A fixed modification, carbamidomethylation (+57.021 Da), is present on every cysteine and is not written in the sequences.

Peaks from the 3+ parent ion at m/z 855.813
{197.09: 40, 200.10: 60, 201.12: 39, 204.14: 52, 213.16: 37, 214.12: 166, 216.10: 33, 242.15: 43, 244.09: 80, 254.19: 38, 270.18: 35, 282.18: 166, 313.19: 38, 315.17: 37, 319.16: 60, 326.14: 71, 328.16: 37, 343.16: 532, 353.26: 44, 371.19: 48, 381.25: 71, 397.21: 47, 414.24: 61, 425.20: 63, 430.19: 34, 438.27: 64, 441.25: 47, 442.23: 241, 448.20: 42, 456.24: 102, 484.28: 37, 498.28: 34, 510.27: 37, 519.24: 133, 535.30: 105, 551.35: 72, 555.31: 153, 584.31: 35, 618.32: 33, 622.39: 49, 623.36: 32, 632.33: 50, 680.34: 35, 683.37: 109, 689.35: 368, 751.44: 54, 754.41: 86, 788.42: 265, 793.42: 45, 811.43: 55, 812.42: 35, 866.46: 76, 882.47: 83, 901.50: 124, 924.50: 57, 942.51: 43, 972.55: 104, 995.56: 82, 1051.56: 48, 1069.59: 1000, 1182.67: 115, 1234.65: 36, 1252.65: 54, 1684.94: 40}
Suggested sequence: VNEVIGAAQLSTSLLPAIVGLAEDGK
Reliability: 0.99
Modifications: none
Theoretical neutral mass: 2564.4061 Da
Intensity explained: 83%
Order not shown by the fragments: V1-N2, G6-A7, S11-L14, P16-A17, G25-K26
Interpreted peaks: 204.14: y2; 319.16: y3; 448.20: y4; 519.24: y5; 632.33: y6; 689.35: y7; 788.42: y8; 901.50: y9; 1069.59: y11; 535.30: y11++; 1182.67: y12; 214.12: b2; 343.16: b3; 442.23: b4; 555.31: b5; 683.37: b7; 754.41: b8; 882.47: b9; 995.56: b10; 430.19: y4-H2O; 197.09: b2-NH3; 326.14: b3-NH3; 425.20: b4-NH3; 1252.65: b13-H2O; 315.17: a3; 414.24: a4; 200.10: internal-AQ; 201.12: internal-LS; 213.16: internal-VI; 216.10: internal-NE-CO; 242.15: internal-QL; 244.09: internal-NE; 270.18: internal-VIG; 282.18: internal-LPA; 313.19: internal-AQL; 328.16: internal-GAAQ; 371.19: internal-GLAE; 381.25: internal-PAIV; 438.27: internal-PAIVG; 456.24: internal-NEVI; 551.35: internal-PAIVGL

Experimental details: Digestion protease: trypsin. Fragmentation technique: HCD.